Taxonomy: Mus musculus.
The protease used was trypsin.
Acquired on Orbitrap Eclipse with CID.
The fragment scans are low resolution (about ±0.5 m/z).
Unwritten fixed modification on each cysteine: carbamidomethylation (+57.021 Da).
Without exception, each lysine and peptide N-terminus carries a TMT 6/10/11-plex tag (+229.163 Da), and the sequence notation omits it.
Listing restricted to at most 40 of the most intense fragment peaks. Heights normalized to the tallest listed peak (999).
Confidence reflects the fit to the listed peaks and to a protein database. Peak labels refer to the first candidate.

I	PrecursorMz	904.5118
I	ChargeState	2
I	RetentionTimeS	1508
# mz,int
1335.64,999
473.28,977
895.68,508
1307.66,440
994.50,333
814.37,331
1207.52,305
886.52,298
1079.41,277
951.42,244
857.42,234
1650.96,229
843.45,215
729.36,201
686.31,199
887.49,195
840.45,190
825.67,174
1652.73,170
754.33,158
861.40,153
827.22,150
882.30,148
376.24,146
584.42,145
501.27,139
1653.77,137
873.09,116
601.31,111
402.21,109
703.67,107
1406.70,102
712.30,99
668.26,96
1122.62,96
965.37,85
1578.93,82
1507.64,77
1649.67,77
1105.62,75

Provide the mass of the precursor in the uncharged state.
The expression (m/z − 1.00728) × 2 evaluates to 1807.009 Da.

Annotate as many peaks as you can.
376.24 is y1, 601.31 is y3, 729.36 is y4, 857.42 is y5, 994.50 is y6, 1122.62 is y7, 1307.66 is y9, 1406.70 is y10, 703.67 is y10 2+, 1507.64 is y11, 754.33 is y11 2+, 402.21 is b2, 501.27 is b3, 686.31 is b5, 814.37 is b6, 951.42 is b7, 1079.41 is b8, 1207.52 is b9, 1335.64 is b10, 712.30 is y4-NH3, 840.45 is y5-NH3, 1105.62 is y7-NH3, 473.28 is y2 or a3, 668.26 is b5-H2O or b10 2+, 895.68 is precursor-H2O 2+

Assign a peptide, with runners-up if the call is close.
ATVGQQHQQQPK
ID confidence: confident, 99%
Alternatives: none in contention